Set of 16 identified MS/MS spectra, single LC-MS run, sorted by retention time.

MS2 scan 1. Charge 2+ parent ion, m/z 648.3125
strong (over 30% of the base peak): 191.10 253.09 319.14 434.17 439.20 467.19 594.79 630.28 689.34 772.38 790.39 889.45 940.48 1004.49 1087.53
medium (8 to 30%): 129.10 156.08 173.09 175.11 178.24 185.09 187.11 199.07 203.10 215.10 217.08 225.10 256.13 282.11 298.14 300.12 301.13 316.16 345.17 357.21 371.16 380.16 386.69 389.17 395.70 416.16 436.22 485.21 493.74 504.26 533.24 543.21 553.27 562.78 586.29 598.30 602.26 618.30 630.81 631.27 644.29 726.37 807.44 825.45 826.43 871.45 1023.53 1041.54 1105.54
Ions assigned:
173.09,y2-H2O+
191.10,y2+
298.14,internal TVD-H2O
316.16,internal TVD
345.17,b6++
357.21,b3+
386.69,b7-H2O++
389.17,y4-H2O+
395.70,b7++
434.17,internal M[+15.9949]NAT
436.22,b8-H2O++
493.74,b9-H2O++
553.27,b10++
594.79,b11-H2O++
618.30,b5+
689.34,b6+
772.38,b7-H2O+
790.39,b7+
825.45,b8-CH4SO+
871.45,b8-H2O+
889.45,b8+
940.48,b9-CH4SO+
1004.49,b9+
1087.53,b10-H2O+
1105.54,b10+
Best candidate: KVEM[+15.9949]NATVDTTA
Confidence: near certain

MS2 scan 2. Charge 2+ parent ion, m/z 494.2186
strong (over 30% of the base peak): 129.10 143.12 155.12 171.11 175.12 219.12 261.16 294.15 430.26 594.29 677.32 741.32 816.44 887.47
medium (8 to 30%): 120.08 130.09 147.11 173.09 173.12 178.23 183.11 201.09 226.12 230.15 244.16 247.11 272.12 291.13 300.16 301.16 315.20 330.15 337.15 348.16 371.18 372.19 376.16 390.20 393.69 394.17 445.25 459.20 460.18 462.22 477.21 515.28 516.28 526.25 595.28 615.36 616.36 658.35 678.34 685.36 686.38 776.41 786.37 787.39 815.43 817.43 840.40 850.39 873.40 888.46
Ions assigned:
120.08,imm(F)
129.10,y1-H2O+
130.09,y1-NH3+
147.11,y1+
183.11,b2-CH4SO+
219.12,a2+
247.11,b2+
261.16,y2+
330.15,b3-CH4SO+
372.19,y3-H2O+
390.20,y3+
462.22,p-CH4SO++
594.29,y5+
677.32,y6-CH4SO+
741.32,y6+
840.40,y7+
Best candidate: M[+15.9949]VM[+15.9949]GFENK
Confidence: near certain

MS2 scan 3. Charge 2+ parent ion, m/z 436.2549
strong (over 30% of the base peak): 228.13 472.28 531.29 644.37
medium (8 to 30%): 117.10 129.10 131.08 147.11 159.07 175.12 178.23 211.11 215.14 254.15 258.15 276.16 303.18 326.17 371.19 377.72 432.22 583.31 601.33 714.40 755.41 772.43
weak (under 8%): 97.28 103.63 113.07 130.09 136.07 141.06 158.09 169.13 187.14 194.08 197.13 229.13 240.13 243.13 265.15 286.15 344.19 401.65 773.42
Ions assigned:
158.09,y1-NH3+
175.12,y1+
211.11,b2-NH3+
228.13,b2+
286.15,y2-NH3+
303.18,y2+
377.72,y6-H2O++
432.22,y3+
531.29,y4+
644.37,y5+
755.41,y6-NH3+
772.43,y6+
Best candidate: VQIVEQR
Confidence: near certain

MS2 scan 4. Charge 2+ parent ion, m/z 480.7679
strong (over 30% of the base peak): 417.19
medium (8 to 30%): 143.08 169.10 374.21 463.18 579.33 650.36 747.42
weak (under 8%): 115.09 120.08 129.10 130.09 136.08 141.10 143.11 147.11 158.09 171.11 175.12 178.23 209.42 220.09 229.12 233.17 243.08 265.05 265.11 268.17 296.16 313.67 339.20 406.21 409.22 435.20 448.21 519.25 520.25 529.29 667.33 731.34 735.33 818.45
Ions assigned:
115.09,a2+
136.08,imm(Y)
143.08,b2+
158.09,y1-NH3+
175.12,y1+
268.17,internal PAV
339.20,internal APAV
374.21,y7++
409.22,y3+
579.33,y5+
650.36,y6+
747.42,y7+
818.45,y8+
Best candidate: AAAPAVAYAR
Confidence: near certain

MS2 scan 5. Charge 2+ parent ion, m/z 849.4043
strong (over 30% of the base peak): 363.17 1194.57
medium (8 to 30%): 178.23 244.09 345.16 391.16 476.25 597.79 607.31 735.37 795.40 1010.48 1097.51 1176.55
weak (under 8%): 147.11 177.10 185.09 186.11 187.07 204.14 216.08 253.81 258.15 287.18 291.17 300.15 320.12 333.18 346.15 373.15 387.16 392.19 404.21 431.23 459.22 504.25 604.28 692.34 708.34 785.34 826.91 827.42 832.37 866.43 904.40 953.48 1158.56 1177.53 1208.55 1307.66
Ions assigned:
147.11,y1+
185.09,internal PS
187.07,b2+
244.09,b3+
291.17,y3+
320.12,internal DGF
363.17,a4+
373.15,b4-H2O+
391.16,b4+
476.25,a5+
504.25,b5+
597.79,y13++
607.31,y6+
832.37,b9+
866.43,y9+
1010.48,y11+
1097.51,y12+
1176.55,y13-H2O+
1177.53,y13-NH3+
1194.57,y13+
1307.66,y14+
Best candidate: ADGFIPSGSASTSQTGSK
Confidence: near certain

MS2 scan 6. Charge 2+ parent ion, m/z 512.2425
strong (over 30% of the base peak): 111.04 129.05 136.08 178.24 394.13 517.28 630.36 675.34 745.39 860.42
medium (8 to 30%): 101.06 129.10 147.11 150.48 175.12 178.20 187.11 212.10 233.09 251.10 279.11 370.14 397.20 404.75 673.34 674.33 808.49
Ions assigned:
136.08,imm(Y)
175.12,y1+
394.13,b3+
517.28,y4+
630.36,y5+
745.39,y6+
860.42,y7+
Best candidate: YDDLINDR
Confidence: near certain

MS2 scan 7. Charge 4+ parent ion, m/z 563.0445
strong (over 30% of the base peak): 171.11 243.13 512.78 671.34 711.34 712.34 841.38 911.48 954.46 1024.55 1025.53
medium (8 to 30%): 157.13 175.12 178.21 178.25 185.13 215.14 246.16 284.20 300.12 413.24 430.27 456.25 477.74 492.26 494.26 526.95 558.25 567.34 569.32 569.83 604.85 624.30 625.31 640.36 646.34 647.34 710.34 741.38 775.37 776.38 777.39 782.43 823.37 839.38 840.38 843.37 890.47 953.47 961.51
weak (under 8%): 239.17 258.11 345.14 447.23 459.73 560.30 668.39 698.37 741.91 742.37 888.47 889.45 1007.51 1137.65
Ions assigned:
171.11,b2+
175.12,y1+
246.16,y2+
258.11,internal DAA
300.12,internal PSD
345.14,internal ENT
430.27,y4+
447.23,y8-H2O++
512.78,y9++
526.95,y15+++
567.34,y5+
569.32,y10++
604.85,y11++
640.36,y12++
668.39,y6+
671.34,b7+
741.38,y14++
782.43,y7+
911.48,y8+
1007.51,y9-NH3+
1024.55,y9+
1137.65,y10+
Best candidate: IGKEDGAPSDAAILENTHALAR
Confidence: near certain
Probable co-eluting peptide: VALESMVM[+15.9949]AR, charge 2, m/z 561.79; its peaks: b3+ 284.20, b4+ 413.24, y4+ 492.26, y6+ 710.34

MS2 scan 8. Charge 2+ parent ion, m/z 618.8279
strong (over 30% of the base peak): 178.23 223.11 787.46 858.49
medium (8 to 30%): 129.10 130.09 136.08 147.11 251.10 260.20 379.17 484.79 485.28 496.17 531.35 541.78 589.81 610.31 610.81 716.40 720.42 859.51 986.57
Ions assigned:
129.10,y1-H2O+
130.09,y1-NH3+
136.08,imm(Y)
147.11,y1+
223.11,a2+
251.10,b2+
260.20,y2+
379.17,b3+
610.31,p-NH3++
610.81,p-NH3++ iso1
787.46,y7+
858.49,y8+
986.57,y9+
Best candidate: SYQAAVVEELK
Confidence: near certain

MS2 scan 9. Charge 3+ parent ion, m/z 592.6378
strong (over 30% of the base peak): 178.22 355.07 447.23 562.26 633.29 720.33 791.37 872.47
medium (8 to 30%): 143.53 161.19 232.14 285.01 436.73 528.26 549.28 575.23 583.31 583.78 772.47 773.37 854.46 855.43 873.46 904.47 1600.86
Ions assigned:
232.14,y2+
436.73,b8++
447.23,y4+
562.26,y5+
633.29,y6+
720.33,y7+
791.37,y8+
854.46,b8-H2O+
855.43,b8-NH3+
872.47,b8+
904.47,y9+
Best candidate: MKTPITEAIASADSQGR
Confidence: very likely

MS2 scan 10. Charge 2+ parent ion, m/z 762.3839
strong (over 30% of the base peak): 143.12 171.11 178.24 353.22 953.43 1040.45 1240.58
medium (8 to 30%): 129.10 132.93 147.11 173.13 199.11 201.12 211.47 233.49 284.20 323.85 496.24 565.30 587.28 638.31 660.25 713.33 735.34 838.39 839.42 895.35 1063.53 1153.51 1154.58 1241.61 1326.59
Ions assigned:
129.10,y1-H2O+
143.12,a2+
147.11,y1+
171.11,b2+
201.12,internal LS
284.20,b3+
353.22,b4-H2O+
496.24,y4+
638.31,y6+
838.39,y8+
953.43,y9+
1040.45,y10+
Best candidate: AVLSISDAEAADAYK
Confidence: near certain

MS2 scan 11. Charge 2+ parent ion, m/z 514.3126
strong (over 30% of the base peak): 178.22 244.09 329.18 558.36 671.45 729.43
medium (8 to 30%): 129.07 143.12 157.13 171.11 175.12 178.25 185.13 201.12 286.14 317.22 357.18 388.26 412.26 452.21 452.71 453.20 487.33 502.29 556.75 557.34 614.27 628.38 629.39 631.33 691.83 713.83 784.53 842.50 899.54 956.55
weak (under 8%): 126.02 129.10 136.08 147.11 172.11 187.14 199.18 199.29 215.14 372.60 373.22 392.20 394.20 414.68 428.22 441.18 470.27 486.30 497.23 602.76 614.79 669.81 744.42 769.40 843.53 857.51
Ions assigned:
129.07,b2+
129.10,y1-H2O+
143.12,internal AV-CO
147.11,y1+
157.13,internal IA-CO
171.11,internal AV
185.13,internal IA
244.09,b3+
317.22,y3+
329.18,a4+
357.18,b4+
388.26,y4+
470.27,b5+
487.33,y5+
558.36,y6+
671.45,y7+
784.53,y8+
899.54,y9+
Best candidate: AGDIIAVAGLK
Confidence: near certain

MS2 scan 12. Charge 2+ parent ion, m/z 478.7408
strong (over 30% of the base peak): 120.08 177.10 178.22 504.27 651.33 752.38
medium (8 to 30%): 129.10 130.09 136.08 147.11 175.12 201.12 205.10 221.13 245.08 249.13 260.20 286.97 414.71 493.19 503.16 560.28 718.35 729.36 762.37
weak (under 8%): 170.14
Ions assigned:
120.08,imm(F)
129.10,y1-H2O+
130.09,y1-NH3+
147.11,y1+
177.10,a2+
205.10,b2+
245.08,internal DE
260.20,y2+
493.19,internal TFDE
504.27,y4+
651.33,y5+
752.38,y6+
Best candidate: GFTFDELK
Confidence: near certain

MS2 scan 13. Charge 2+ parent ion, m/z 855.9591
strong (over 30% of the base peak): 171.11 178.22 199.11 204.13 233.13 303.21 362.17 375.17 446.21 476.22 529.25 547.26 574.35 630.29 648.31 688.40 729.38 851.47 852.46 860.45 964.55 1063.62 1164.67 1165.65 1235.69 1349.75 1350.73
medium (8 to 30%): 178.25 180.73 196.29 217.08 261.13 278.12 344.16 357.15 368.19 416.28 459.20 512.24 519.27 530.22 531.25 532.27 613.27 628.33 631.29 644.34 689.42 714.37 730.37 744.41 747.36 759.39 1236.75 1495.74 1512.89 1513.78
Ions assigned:
171.11,a2+
199.11,b2+
204.13,y2+
278.12,internal YN
303.21,y3+
344.16,b3-H2O+
362.17,b3+
375.17,internal PYN
416.28,y4+
446.21,internal PYNA
459.20,b4-NH3+
476.22,b4+
529.25,b5-H2O+
530.22,b5-NH3+
547.26,b5+
574.35,y6+
630.29,b6-H2O+
648.31,b6+
688.40,y7+
747.36,b7+
851.47,y8+
860.45,b8+
964.55,y9+
1063.62,y10+
1164.67,y11+
1235.69,y12+
1349.75,y13+
Best candidate: TPYNATVLYNGTLVGK
Confidence: near certain

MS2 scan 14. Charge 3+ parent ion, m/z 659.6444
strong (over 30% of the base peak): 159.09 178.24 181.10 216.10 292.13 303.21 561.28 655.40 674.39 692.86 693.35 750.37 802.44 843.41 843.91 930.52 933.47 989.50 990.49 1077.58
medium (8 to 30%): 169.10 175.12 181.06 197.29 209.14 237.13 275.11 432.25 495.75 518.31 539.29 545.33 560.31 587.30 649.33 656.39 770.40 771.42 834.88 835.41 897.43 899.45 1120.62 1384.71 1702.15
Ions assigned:
159.09,imm(W)
175.12,y1+
275.11,b2-NH3+
292.13,b2+
303.21,y2+
432.25,y3+
539.29,y8++
545.33,y4+
649.33,y10++
674.39,y5+
750.37,y12++
802.44,y6+
834.88,y13-NH3++
843.41,y13++
930.52,y7+
1077.58,y8+
1384.71,y11+
Best candidate: YQWDSGYFQQEIEKR
Confidence: near certain

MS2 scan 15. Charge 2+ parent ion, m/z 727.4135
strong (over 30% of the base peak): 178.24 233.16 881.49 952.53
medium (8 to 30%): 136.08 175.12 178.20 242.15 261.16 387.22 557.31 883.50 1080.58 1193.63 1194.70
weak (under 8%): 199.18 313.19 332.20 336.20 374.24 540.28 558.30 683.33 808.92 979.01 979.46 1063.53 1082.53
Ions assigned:
175.12,y1+
233.16,a2+
242.15,internal LQ
261.16,b2+
313.19,internal LQA
374.24,b3+
540.28,y5-NH3+
557.31,y5+
881.49,y8+
952.53,y9+
1080.58,y10+
Best candidate: FLLQAPNLPEGVR
Confidence: near certain

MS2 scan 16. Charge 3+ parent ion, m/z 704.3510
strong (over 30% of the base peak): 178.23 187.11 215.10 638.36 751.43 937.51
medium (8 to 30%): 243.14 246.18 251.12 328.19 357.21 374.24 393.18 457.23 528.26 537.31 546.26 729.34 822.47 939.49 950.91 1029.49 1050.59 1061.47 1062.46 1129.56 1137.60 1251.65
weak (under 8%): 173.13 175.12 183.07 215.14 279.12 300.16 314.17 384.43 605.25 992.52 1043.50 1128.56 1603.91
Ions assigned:
187.11,a2+
215.10,b2+
215.14,internal IT
243.14,internal LE
246.18,y2+
300.16,internal IDA
314.17,internal LEA
328.19,b3+
357.21,y3-NH3+
374.24,y3+
393.18,internal TYQ
457.23,b4+
528.26,b5+
537.31,y4+
638.36,y5+
729.34,b7+
751.43,y6+
822.47,y7+
937.51,y8+
1050.59,y9+
1061.47,b10+
1137.60,y10+
1251.65,y11+
Best candidate: DVLEANSMNSIDAITYQVK
Confidence: near certain

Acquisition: The sample under study is from Pyropia haitanensis. The study asks how the intertidal red alga Neoporphyra haitanensis responds at the protein level to desiccation and rehydration cycling. Thalli were air-dried to set relative water contents and then rehydrated. These runs compare fully hydrated thalli with thalli dried to 5% relative water content, using label-free proteomics. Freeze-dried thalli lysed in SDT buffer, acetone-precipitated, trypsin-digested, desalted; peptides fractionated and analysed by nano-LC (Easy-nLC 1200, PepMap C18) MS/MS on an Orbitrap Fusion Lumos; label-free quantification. The protease here was trypsin. Mass spectrometer: Orbitrap Fusion Lumos. Fragmentation method: HCD.